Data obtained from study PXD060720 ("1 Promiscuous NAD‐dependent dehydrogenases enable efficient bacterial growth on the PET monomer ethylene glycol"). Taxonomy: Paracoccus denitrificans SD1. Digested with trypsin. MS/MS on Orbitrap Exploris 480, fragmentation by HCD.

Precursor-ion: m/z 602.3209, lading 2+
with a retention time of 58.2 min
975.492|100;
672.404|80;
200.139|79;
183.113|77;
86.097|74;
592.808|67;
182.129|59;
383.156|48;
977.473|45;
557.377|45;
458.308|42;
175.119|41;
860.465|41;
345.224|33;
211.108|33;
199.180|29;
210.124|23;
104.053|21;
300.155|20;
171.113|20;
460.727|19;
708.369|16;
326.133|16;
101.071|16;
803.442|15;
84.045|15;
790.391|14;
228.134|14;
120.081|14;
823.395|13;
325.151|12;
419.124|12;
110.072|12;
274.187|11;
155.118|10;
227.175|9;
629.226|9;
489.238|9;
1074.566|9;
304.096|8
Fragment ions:
m/z 84.045: imm(E-H2O)
m/z 86.097: imm(L/I)
m/z 120.081: imm(F)
m/z 175.119: y1
m/z 199.180: a2
m/z 227.175: b2
m/z 460.727: y8 2+
m/z 489.238: y9 2+
m/z 708.369: y6
m/z 823.395: y7
m/z 977.473: y9
Proposed sequence: ILGPDGSEIFR, almost certain
Elemental formula: C54H86N14O17 | Calculated mass: 1202.6295 Da | Matched intensity: 23% | Bonds covered: 5 of 10 | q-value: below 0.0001 | From protein: 5-oxoprolinase (ATP-hydrolyzing) (Pden_0472, A1AZ90) | Residues: 564-574 | Species: Paracoccus denitrificans